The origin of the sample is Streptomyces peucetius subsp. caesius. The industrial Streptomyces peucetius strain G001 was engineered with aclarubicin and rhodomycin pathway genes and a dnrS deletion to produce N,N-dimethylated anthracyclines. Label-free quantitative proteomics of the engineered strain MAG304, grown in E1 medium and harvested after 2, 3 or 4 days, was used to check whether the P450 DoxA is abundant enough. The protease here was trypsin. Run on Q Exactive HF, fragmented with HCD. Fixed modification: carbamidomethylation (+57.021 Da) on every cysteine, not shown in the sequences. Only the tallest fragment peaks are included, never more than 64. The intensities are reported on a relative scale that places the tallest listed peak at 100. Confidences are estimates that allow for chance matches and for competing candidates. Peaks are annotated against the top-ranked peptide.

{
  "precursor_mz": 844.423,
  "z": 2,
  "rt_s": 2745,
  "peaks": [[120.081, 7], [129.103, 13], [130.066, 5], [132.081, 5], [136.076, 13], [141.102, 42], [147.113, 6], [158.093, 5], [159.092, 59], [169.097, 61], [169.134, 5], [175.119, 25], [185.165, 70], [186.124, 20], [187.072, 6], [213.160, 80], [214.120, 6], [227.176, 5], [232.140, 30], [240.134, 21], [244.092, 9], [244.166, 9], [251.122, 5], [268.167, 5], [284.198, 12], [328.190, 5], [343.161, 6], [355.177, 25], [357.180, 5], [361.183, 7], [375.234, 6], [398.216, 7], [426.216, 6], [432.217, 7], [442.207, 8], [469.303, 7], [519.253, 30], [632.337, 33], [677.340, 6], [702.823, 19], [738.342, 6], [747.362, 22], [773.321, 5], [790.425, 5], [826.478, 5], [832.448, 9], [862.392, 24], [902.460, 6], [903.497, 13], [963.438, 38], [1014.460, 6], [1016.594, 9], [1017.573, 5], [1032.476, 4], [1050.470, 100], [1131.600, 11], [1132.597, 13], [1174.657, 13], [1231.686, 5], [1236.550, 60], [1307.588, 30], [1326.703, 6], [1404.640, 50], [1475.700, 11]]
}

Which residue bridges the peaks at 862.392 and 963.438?
The gap amounts to 101.046; the matching residue is threonine (T) at residue mass 101.048.

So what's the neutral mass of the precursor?
The value is 1686.831 Da, the product of (m/z − 1.00728) and 2.

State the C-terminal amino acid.
Residue: arginine (R).

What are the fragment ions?
y1 175.119, y2 232.140, y3 361.183, y4 432.217, y5 519.253, y6 632.337, y7 747.362, y8 862.392, y9 963.438, y10 1050.470, y11 1236.550, y12 1307.588, y13 1404.640, y13++ 702.823, y14++ 738.342, b2 213.160, b3 284.198, y1-NH3 158.093, a2 185.165, internal-AP-CO 141.102, internal-AP 169.097, internal-EG 187.072, internal-APA 240.134, internal-PAW 355.177, internal-APAW 426.216, internal-PAWS 442.207, immonium W 159.092

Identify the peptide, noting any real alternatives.
VLAPAWSTDDISAEGR (prob. 99%)